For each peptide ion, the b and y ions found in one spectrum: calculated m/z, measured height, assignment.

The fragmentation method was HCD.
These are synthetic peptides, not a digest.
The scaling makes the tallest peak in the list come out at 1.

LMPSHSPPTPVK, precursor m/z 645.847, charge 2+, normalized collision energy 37
mz = 147.113 | RelativeIntensity = 0.30 | assignment = y1,
mz = 245.132 | RelativeIntensity = 0.09 | assignment = b2,
mz = 246.181 | RelativeIntensity = 0.05 | assignment = y2,
mz = 343.234 | RelativeIntensity = 0.38 | assignment = y3,
mz = 431.743 | RelativeIntensity = 0.19 | assignment = y8++,
mz = 444.282 | RelativeIntensity = 0.03 | assignment = y4,
mz = 475.259 | RelativeIntensity = 0.12 | assignment = y9++,
mz = 523.785 | RelativeIntensity = 0.23 | assignment = y10++,
mz = 541.334 | RelativeIntensity = 0.07 | assignment = y5,
mz = 566.276 | RelativeIntensity = 0.01 | assignment = b5,
mz = 589.305 | RelativeIntensity = 0.05 | assignment = y11++,
mz = 638.387 | RelativeIntensity = 1.00 | assignment = y6,
mz = 653.308 | RelativeIntensity = 0.06 | assignment = b6,
mz = 725.419 | RelativeIntensity = 0.47 | assignment = y7,
mz = 862.478 | RelativeIntensity = 0.11 | assignment = y8,
mz = 948.461 | RelativeIntensity = 0.03 | assignment = b9,
mz = 949.510 | RelativeIntensity = 0.13 | assignment = y9,
mz = 1046.563 | RelativeIntensity = 0.37 | assignment = y10,
mz = 1177.603 | RelativeIntensity = 0.02 | assignment = y11

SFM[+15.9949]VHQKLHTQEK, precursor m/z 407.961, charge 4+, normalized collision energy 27
mz = 147.113 | RelativeIntensity = 0.10 | assignment = y1,
mz = 235.108 | RelativeIntensity = 0.07 | assignment = b2,
mz = 253.134 | RelativeIntensity = 0.01 | assignment = y4++,
mz = 276.155 | RelativeIntensity = 0.03 | assignment = y2,
mz = 309.639 | RelativeIntensity = 0.01 | assignment = b5++,
mz = 321.664 | RelativeIntensity = 0.07 | assignment = y5++,
mz = 378.206 | RelativeIntensity = 0.05 | assignment = y6++,
mz = 382.143 | RelativeIntensity = 0.01 | assignment = b3,
mz = 383.544 | RelativeIntensity = 0.14 | assignment = y9+++,
mz = 404.214 | RelativeIntensity = 0.04 | assignment = y3,
mz = 416.567 | RelativeIntensity = 0.16 | assignment = y10+++,
mz = 442.253 | RelativeIntensity = 0.05 | assignment = y7++,
mz = 465.578 | RelativeIntensity = 1.00 | assignment = y11+++,
mz = 494.258 | RelativeIntensity = 0.01 | assignment = b8++,
mz = 494.910 | RelativeIntensity = 0.01 | assignment = b12+++,
mz = 505.262 | RelativeIntensity = 0.14 | assignment = y4,
mz = 506.283 | RelativeIntensity = 0.10 | assignment = y8++,
mz = 514.601 | RelativeIntensity = 0.78 | assignment = y12+++,
mz = 574.812 | RelativeIntensity = 0.35 | assignment = y9++,
mz = 624.346 | RelativeIntensity = 0.18 | assignment = y10++,
mz = 642.321 | RelativeIntensity = 0.12 | assignment = y5,
mz = 697.864 | RelativeIntensity = 0.05 | assignment = y11++,
mz = 755.405 | RelativeIntensity = 0.05 | assignment = y6,
mz = 883.500 | RelativeIntensity = 0.03 | assignment = y7,
mz = 1011.558 | RelativeIntensity = 0.01 | assignment = y8

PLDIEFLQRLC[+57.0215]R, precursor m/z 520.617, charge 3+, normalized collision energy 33
mz = 175.119 | RelativeIntensity = 0.03 | assignment = y1,
mz = 211.144 | RelativeIntensity = 0.07 | assignment = b2,
mz = 302.671 | RelativeIntensity = 0.01 | assignment = y4++,
mz = 326.171 | RelativeIntensity = 0.07 | assignment = b3,
mz = 335.150 | RelativeIntensity = 0.01 | assignment = y2,
mz = 366.700 | RelativeIntensity = 0.01 | assignment = y5++,
mz = 423.242 | RelativeIntensity = 0.01 | assignment = y6++,
mz = 439.255 | RelativeIntensity = 0.01 | assignment = b4,
mz = 448.234 | RelativeIntensity = 0.01 | assignment = y3,
mz = 496.777 | RelativeIntensity = 0.09 | assignment = y7++,
mz = 556.809 | RelativeIntensity = 0.01 | assignment = b9++,
mz = 561.298 | RelativeIntensity = 0.11 | assignment = y8++,
mz = 568.298 | RelativeIntensity = 0.01 | assignment = b5,
mz = 604.335 | RelativeIntensity = 0.01 | assignment = y4,
mz = 617.840 | RelativeIntensity = 0.30 | assignment = y9++,
mz = 675.353 | RelativeIntensity = 1.00 | assignment = y10++,
mz = 693.366 | RelativeIntensity = 0.01 | assignment = b11++,
mz = 715.366 | RelativeIntensity = 0.03 | assignment = b6,
mz = 731.895 | RelativeIntensity = 0.64 | assignment = y11++,
mz = 732.393 | RelativeIntensity = 0.41 | assignment = y5,
mz = 828.450 | RelativeIntensity = 0.02 | assignment = b7

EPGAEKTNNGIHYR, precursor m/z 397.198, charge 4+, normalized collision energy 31
mz = 175.119 | RelativeIntensity = 0.36 | assignment = y1,
mz = 227.103 | RelativeIntensity = 0.02 | assignment = b2,
mz = 238.124 | RelativeIntensity = 0.50 | assignment = y3++,
mz = 294.666 | RelativeIntensity = 0.04 | assignment = y4++,
mz = 323.177 | RelativeIntensity = 0.09 | assignment = y5++,
mz = 338.182 | RelativeIntensity = 0.39 | assignment = y2,
mz = 355.161 | RelativeIntensity = 0.03 | assignment = b4,
mz = 368.197 | RelativeIntensity = 0.07 | assignment = y9+++,
mz = 380.198 | RelativeIntensity = 0.05 | assignment = y6++,
mz = 411.211 | RelativeIntensity = 0.08 | assignment = y10+++,
mz = 434.890 | RelativeIntensity = 0.08 | assignment = y11+++,
mz = 437.220 | RelativeIntensity = 0.14 | assignment = y7++,
mz = 453.897 | RelativeIntensity = 0.38 | assignment = y12+++,
mz = 471.220 | RelativeIntensity = 0.03 | assignment = b9++,
mz = 471.225 | RelativeIntensity = 0.03 | assignment = b13+++,
mz = 475.241 | RelativeIntensity = 1.00 | assignment = y3,
mz = 487.744 | RelativeIntensity = 0.25 | assignment = y8++,
mz = 551.791 | RelativeIntensity = 0.20 | assignment = y9++,
mz = 588.325 | RelativeIntensity = 0.11 | assignment = y4,
mz = 616.313 | RelativeIntensity = 0.07 | assignment = y10++,
mz = 645.347 | RelativeIntensity = 0.20 | assignment = y5,
mz = 680.342 | RelativeIntensity = 0.02 | assignment = y12++,
mz = 759.390 | RelativeIntensity = 0.10 | assignment = y6,
mz = 873.433 | RelativeIntensity = 0.08 | assignment = y7,
mz = 974.480 | RelativeIntensity = 0.10 | assignment = y8,
mz = 998.454 | RelativeIntensity = 0.02 | assignment = b10

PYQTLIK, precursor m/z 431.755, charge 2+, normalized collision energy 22
mz = 147.113 | RelativeIntensity = 0.34 | assignment = y1,
mz = 260.197 | RelativeIntensity = 0.09 | assignment = y2,
mz = 261.123 | RelativeIntensity = 0.27 | assignment = b2,
mz = 373.281 | RelativeIntensity = 0.02 | assignment = y3,
mz = 383.229 | RelativeIntensity = 0.02 | assignment = y6++,
mz = 389.182 | RelativeIntensity = 0.17 | assignment = b3,
mz = 474.329 | RelativeIntensity = 0.15 | assignment = y4,
mz = 490.230 | RelativeIntensity = 0.07 | assignment = b4,
mz = 602.387 | RelativeIntensity = 0.83 | assignment = y5,
mz = 603.314 | RelativeIntensity = 0.18 | assignment = b5,
mz = 716.398 | RelativeIntensity = 0.17 | assignment = b6,
mz = 765.451 | RelativeIntensity = 1.00 | assignment = y6

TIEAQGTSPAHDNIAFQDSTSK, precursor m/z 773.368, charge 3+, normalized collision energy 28
mz = 147.113 | RelativeIntensity = 0.23 | assignment = y1,
mz = 215.139 | RelativeIntensity = 0.92 | assignment = b2,
mz = 234.145 | RelativeIntensity = 0.11 | assignment = y2,
mz = 344.182 | RelativeIntensity = 0.47 | assignment = b3,
mz = 415.219 | RelativeIntensity = 0.11 | assignment = b4,
mz = 422.225 | RelativeIntensity = 0.12 | assignment = y4,
mz = 537.251 | RelativeIntensity = 0.18 | assignment = y5,
mz = 681.818 | RelativeIntensity = 0.12 | assignment = y12++,
mz = 718.344 | RelativeIntensity = 0.13 | assignment = b14++,
mz = 765.863 | RelativeIntensity = 0.47 | assignment = y14++,
mz = 809.379 | RelativeIntensity = 0.29 | assignment = y15++,
mz = 812.378 | RelativeIntensity = 0.20 | assignment = y7,
mz = 883.416 | RelativeIntensity = 0.22 | assignment = y8,
mz = 888.413 | RelativeIntensity = 0.80 | assignment = y17++,
mz = 952.443 | RelativeIntensity = 0.25 | assignment = y18++,
mz = 987.961 | RelativeIntensity = 0.65 | assignment = y19++,
mz = 1052.483 | RelativeIntensity = 1.00 | assignment = y20++